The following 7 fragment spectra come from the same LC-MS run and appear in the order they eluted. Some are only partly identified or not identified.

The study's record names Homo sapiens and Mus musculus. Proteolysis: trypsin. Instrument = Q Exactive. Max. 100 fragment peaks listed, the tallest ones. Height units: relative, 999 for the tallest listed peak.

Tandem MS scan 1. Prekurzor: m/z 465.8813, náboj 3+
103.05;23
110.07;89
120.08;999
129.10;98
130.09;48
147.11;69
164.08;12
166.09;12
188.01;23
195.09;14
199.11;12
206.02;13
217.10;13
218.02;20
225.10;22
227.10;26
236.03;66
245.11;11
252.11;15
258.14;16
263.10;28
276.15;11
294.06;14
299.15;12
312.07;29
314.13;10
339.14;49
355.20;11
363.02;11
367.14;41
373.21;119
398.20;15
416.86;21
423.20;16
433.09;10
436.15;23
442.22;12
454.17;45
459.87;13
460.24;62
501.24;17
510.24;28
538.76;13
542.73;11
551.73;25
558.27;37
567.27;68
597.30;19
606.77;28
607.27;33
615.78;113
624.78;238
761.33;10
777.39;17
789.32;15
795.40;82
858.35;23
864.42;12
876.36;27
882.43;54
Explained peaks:
147.11 → y1 +K
276.15 → y2 +E
373.21 → y3 +P
460.24 → y4 +S
597.30 → y5 +H
299.15 → y5++
795.40 → y7 +PT
398.20 → y7++
882.43 → y8 +S
510.24 → y9++ +H
538.76 → y10++ +G
567.27 → y11++ +G
624.78 → y12++ +N[Deamidated]
416.86 → y12+++
263.10 → b2 +FN[Deamidated]
129.10 → y1-H2O
130.09 → y1-NH3
258.14 → y2-H2O
355.20 → y3-H2O
442.22 → y4-H2O
777.39 → y7-H2O
864.42 → y8-H2O
501.24 → y9-H2O++
558.27 → y11-H2O++
615.78 → y12-H2O++
459.87 → prec-H2O+++
195.09 → GH internal
199.11 → PT internal
225.10 → HS internal
227.10 → PE internal
252.11 → GGH internal
314.13 → SPE internal
339.14 → GGHS internal
367.14 → N[Deamidated]GGH internal
423.20 → HSPT internal
110.07 → immonium H
120.08 → immonium F
Top candidate: FN[Deamidated]GGHSPTHSPEK
Chance of being right: 99%
Elemental formula: C60H86N18O21
Monoisotopic mass: 1394.6215 Da
Cleavages seen: 11 of 12

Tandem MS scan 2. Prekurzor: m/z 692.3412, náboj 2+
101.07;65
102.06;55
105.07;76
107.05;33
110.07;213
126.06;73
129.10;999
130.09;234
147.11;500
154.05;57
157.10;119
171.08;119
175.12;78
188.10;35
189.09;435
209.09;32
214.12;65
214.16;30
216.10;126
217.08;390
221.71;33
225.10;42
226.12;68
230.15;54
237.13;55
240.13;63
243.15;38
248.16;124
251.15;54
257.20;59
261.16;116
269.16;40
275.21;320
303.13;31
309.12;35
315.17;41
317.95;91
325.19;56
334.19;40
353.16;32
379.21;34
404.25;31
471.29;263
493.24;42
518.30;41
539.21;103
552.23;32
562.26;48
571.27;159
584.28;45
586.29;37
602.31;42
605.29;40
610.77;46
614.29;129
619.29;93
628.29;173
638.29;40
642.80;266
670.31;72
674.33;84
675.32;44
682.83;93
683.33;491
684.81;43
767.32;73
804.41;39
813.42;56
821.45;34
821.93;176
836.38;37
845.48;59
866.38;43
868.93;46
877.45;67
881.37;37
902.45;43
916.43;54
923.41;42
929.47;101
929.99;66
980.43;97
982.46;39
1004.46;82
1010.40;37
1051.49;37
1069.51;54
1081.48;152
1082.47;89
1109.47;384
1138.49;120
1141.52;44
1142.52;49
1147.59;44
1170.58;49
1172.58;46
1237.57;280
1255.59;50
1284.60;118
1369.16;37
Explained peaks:
147.11 → y1 +K
275.21 → y2 +K
404.25 → y3 +E
518.30 → y4 +N
845.48 → y7 +VEV
1069.51 → y9 +SD[Cation:Na]
1170.58 → y10 +T
614.29 → y11++ +G
1284.60 → y12 +G
642.80 → y12++
157.10 → b2 +VG
214.12 → b3 +G
315.17 → b4 +T
539.21 → b6 +SD[Cation:Na]
638.29 → b7 +V
767.32 → b8 +E
866.38 → b9 +V
980.43 → b10 +N
1109.47 → b11 +E
1237.57 → b12 +K
619.29 → b12++
130.09 → y1-NH3
257.20 → y2-H2O
1051.49 → y9-H2O
605.29 → y11-H2O++
610.77 → b12-NH3++
129.10 → a2
1081.48 → a11
683.33 → prec-H2O++
171.08 → TS-H2O internal
189.09 → TS internal
216.10 → GGT internal
303.13 → GGTS internal
102.06 → immonium E
Top candidate: VGGTSDVEVNEKK plus a sodium ion in place of a proton (+21.982 Da), site not determined
Chance of being right: 90%

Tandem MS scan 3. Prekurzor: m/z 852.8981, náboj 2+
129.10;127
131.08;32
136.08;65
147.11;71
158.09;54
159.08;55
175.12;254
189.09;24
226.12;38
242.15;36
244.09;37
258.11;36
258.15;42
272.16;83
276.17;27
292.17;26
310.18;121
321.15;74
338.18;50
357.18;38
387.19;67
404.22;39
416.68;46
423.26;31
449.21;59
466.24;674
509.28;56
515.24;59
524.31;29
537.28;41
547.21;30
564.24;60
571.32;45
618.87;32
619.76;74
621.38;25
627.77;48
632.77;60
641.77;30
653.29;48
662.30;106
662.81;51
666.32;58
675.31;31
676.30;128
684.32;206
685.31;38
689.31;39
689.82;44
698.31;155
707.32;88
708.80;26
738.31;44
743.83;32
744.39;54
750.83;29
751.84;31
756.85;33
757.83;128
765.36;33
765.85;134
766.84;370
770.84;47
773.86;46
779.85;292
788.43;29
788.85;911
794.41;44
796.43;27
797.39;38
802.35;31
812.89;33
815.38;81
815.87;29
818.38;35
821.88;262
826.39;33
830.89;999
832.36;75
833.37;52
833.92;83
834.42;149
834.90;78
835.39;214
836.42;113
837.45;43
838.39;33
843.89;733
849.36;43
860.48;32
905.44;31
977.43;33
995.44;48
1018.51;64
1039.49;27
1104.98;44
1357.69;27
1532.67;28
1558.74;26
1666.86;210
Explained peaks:
147.11 → y1 +K
310.18 → y2 +Y
423.26 → y3 +I
524.31 → y4 +T
744.39 → y6 +GY
1039.49 → y8 +KE[Cation:Ca]
653.29 → y10++ +HE
773.86 → y12++ +LQ
159.08 → b2 +SA
272.16 → b3 +L
537.28 → b5 +QH
666.32 → b6 +E
794.41 → b7 +K
641.77 → b11++
698.31 → b12++ +I
779.85 → b13++ +Y
129.10 → y1-H2O
292.17 → y2-H2O
708.80 → y11-NH3++
765.36 → y12-NH3++
632.77 → b11-H2O++
689.31 → b12-H2O++
770.84 → b13-H2O++
131.08 → a2
509.28 → a5
843.89 → prec-H2O++
136.08 → immonium Y
689.82 → b12-H2O++ iso1
Top candidate: SALQHEKEGYTIYK and a calcium ion in place of two protons (+37.947 Da), position not fixed by the fragments
Chance of being right: 90%

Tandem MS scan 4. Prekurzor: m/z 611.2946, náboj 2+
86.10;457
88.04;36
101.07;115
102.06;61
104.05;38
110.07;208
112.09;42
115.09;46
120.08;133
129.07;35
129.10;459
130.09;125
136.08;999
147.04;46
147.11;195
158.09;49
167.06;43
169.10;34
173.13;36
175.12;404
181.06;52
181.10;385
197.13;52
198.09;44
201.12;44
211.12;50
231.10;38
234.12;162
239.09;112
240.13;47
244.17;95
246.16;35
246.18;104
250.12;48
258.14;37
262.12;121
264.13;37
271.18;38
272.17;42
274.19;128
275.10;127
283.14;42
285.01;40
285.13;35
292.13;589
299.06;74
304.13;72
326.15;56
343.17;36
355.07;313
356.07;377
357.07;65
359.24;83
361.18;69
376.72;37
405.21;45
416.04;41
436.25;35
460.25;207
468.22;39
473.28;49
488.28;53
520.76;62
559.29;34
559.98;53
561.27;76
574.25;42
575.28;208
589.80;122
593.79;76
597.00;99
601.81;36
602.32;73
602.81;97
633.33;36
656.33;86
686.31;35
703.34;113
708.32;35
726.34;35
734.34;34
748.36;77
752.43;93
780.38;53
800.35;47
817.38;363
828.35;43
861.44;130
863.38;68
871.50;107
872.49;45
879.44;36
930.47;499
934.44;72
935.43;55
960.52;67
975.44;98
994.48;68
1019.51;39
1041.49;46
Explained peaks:
175.12 → y1 +R
274.19 → y2 +V
460.25 → y4 +GE
575.28 → y5 +N[Deamidated]
703.34 → y6 +Q
817.38 → y7 +N
930.47 → y8 +I
292.13 → b2 +YQ
405.21 → b3 +I
158.09 → y1-NH3
686.31 → y6-NH3
343.17 → y6-H2O++
800.35 → y7-NH3
1041.49 → y9-NH3
520.76 → y9-H2O++
275.10 → b2-NH3
264.13 → a2
86.10 → immonium L/I
101.07 → immonium Q
102.06 → immonium E
112.09 → immonium R-NH3
136.08 → immonium Y
Top candidate: YQINQN[Deamidated]GEVR
Chance of being right: 99%
Elemental formula: C51H80N16O19
Monoisotopic mass: 1220.5786 Da
Cleavages seen: 7 of 9

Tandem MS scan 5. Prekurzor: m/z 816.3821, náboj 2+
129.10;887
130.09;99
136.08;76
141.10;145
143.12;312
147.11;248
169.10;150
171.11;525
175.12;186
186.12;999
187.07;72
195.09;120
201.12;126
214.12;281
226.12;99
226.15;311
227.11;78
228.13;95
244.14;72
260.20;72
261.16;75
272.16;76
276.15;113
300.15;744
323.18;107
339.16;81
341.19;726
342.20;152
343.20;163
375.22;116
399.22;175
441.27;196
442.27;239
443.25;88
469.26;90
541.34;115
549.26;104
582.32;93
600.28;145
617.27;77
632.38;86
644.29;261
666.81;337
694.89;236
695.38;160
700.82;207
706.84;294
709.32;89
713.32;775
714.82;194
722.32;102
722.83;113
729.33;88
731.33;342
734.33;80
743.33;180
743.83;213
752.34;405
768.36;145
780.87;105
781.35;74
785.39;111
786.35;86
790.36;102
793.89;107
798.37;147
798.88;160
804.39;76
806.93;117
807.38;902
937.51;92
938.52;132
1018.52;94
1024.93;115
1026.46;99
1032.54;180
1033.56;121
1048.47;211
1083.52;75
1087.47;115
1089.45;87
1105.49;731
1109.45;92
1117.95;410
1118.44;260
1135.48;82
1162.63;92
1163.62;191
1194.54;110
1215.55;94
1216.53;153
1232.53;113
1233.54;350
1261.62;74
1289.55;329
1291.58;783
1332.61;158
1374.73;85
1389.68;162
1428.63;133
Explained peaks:
147.11 → y1 +K
341.19 → y3 +HG
600.28 → y6 +SGD
1048.47 → y10
1105.49 → y11 +G
1233.54 → y12 +Q
617.27 → y12++
1332.61 → y13 +V
666.81 → y13++
731.33 → y14++ +E
780.87 → y15++ +V
171.11 → b2 +AV
300.15 → b3 +E
399.22 → b4 +V
1291.58 → b13
1428.63 → b14 +H
714.82 → b14++
743.33 → b15++ +G
129.10 → y1-H2O
130.09 → y1-NH3
186.12 → y2-H2O
323.18 → y3-H2O
1087.47 → y11-H2O
1216.53 → y12-NH3
722.32 → y14-H2O++
734.33 → b15-H2O++
143.12 → a2
272.16 → a3
807.38 → prec-H2O++
722.83 → y14-H2O++ iso1
743.83 → b15++ iso1
Top candidate: AVEVQGPSLESGDHGK and a sodium ion in place of a proton (+21.982 Da), position not fixed by the fragments
Chance of being right: 90%

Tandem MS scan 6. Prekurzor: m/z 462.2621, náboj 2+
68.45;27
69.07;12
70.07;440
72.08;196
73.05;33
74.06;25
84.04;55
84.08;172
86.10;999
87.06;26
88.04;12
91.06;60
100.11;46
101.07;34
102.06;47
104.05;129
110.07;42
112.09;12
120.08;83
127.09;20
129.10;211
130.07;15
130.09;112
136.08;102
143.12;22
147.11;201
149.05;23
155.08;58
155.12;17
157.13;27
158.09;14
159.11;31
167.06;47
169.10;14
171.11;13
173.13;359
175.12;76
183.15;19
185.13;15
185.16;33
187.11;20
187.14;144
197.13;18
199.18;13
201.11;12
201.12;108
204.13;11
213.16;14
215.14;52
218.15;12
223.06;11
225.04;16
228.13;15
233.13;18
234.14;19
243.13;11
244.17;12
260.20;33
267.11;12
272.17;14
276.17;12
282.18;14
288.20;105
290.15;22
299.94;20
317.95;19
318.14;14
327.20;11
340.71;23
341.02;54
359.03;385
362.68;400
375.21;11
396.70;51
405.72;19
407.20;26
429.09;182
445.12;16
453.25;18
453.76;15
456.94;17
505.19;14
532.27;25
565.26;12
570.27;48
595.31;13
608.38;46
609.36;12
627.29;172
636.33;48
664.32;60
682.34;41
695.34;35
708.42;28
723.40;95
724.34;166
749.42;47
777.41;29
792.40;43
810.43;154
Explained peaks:
147.11 → y1 +K
260.20 → y2 +L
723.40 → y7
810.43 → y8 +S
405.72 → y8++
201.12 → b2 +LS
565.26 → b6
664.32 → b7 +V
777.41 → b8 +L
129.10 → y1-H2O
130.09 → y1-NH3
173.13 → a2
636.33 → a7
749.42 → a8
228.13 → GVA internal
327.20 → GVAV internal
72.08 → immonium V
84.08 → immonium K-NH3
86.10 → immonium L/I
Top candidate: LSDGVAVLK with a sodium ion in place of a proton (+21.982 Da); the site is not settled
Chance of being right: 30%
Could also be: another sequence or form (70%)

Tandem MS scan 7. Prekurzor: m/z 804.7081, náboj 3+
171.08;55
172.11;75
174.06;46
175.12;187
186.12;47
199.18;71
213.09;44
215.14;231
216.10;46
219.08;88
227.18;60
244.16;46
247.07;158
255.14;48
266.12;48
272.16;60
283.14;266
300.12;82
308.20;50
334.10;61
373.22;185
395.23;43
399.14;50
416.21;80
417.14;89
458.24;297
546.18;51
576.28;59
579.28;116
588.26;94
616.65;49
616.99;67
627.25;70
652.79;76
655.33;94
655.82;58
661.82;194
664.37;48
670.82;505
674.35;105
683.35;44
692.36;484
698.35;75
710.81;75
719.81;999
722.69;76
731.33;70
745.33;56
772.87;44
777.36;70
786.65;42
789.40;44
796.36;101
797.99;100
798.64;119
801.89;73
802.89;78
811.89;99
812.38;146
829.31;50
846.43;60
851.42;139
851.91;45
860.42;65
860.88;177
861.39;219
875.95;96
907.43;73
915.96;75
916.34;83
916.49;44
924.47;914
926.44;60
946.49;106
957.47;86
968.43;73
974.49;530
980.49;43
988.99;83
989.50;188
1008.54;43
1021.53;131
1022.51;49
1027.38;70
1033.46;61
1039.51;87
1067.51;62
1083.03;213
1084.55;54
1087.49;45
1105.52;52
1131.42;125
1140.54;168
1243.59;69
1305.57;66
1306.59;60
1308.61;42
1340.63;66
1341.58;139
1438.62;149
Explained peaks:
175.12 → y1 +R
373.22 → y3 +PT
627.25 → y5 +SS[Phospho]
829.31 → y7 +SD
916.34 → y8 +S
1341.58 → y12
1438.62 → y13 +P
719.81 → y13++
860.88 → y16++ +PGQ
416.21 → b4
579.28 → b5 +Y
692.36 → b6 +I
846.43 → b8 +PG
974.49 → b9 +Q
731.33 → y7-H3PO4
1033.46 → y10-H3PO4
1243.59 → y12-H3PO4
670.82 → y13-H3PO4++
710.81 → y13-H2O++
811.89 → y16-H3PO4++
674.35 → b6-H2O
957.47 → b9-NH3
664.37 → a6
283.14 → PGQ internal
308.20 → PPL internal
395.23 → PPLS internal
Top candidate: TGKEYIPGQPPLSQSSDSS[Phospho]PTR
Chance of being right: 70%
Could also be: TGKEYIPGQPPLSQSSDS[Phospho]SPTR (25%)
The peaks do not settle the modification site.